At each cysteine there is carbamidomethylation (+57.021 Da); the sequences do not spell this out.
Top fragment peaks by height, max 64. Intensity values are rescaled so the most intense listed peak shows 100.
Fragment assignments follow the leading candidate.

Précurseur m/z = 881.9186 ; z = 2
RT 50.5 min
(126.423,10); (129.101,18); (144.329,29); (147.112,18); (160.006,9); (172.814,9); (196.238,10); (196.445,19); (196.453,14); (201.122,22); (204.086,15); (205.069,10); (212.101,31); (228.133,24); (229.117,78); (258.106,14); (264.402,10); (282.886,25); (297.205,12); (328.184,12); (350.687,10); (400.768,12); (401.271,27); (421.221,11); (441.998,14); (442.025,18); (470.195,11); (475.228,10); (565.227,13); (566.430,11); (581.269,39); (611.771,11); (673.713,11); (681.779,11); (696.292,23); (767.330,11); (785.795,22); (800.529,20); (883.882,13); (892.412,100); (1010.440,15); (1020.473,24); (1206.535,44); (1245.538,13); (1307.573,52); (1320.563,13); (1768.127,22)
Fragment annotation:
ion	m/z
y5	581.269
y6 +D	696.292
y8 +PV	892.412
y9 +Q	1020.473
y11 +GE	1206.535
y12 +T	1307.573
b2 +VE	229.117
b3 +V	328.184
a2	201.122
VQ internal	228.133
EQ internal	258.106
Best hit: VEVQTGEQPVDMSTSR
Posterior probability: 0.99
Modified residues: none | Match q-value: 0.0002 | Protein: GATA-type domain-containing protein (LOC115572924, A0A671WUK5) | Residues: 155-170 | Species: Sparus aurata | Observed mass: 1761.823 Da | Order taken from the database: V1-E2, G6-E7, P9-V10, M12-R16

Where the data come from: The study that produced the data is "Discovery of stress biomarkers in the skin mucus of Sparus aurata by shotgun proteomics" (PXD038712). Sampled organism(s): Sparus aurata. The sample: material: skin mucus; treatment: hypoxia. Digestion protease: trypsin. The instrument in this experiment was Q Exactive.